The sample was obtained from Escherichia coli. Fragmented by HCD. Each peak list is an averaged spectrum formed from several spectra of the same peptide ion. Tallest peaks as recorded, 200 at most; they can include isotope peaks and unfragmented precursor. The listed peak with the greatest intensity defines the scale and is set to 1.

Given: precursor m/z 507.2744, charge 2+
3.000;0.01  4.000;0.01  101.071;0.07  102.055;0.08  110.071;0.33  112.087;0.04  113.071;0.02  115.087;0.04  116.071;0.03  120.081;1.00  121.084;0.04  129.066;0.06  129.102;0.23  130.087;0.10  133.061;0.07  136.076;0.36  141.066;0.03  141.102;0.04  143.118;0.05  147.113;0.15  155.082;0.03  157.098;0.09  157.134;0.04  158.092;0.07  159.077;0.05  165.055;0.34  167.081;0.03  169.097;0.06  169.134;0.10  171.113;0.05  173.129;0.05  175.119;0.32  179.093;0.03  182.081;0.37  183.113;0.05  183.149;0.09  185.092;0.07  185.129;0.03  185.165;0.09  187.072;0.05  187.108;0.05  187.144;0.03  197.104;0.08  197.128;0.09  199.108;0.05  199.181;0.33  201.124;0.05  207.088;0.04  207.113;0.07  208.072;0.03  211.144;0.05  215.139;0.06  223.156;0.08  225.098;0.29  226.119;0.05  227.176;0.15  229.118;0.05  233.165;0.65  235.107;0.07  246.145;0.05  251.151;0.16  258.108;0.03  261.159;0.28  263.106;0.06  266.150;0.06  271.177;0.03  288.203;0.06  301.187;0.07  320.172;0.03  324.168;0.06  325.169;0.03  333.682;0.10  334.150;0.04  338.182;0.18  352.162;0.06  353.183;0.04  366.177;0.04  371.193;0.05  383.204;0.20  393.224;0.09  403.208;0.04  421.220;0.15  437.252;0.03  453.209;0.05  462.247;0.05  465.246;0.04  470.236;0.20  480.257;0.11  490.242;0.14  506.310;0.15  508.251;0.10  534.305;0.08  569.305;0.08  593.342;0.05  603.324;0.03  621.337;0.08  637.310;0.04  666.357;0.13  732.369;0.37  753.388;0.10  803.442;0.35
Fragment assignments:
| m/z | ion |
|---|---|
| 133.061 | y1 |
| 246.145 | y2 |
| 383.204 | y3 |
| 470.236 | y4 |
| 569.305 | y5 |
| 666.357 | y6 |
| 333.682 | y6^2 |
| 753.388 | y7 |
| 261.159 | b2 |
| 229.118 | y2-17 |
| 366.177 | y3-17 |
| 453.209 | y4-17 |
| 233.165 | a2 |
| 320.172 | SHL-18 internal |
| 324.168 | VSH internal |
| 338.182 | SHL internal |
| 371.193 | SPVS internal |
| 421.220 | PVSH internal |
| 437.252 | VSHL internal |
| 534.305 | PVSHL internal |
| 110.071 | immonium H |
| 120.081 | immonium F |
| 121.084 | immonium F iso1 |
| 325.169 | VSH internal iso1 |
Likeliest peptide: IFSPVSHLN (high)
Chemical formula: C47H72N12O13
Calculated mass: 1012.5342 Da
Share of listed intensity explained: 36%
Protein match: Oligopeptidase A (prlC, P27298)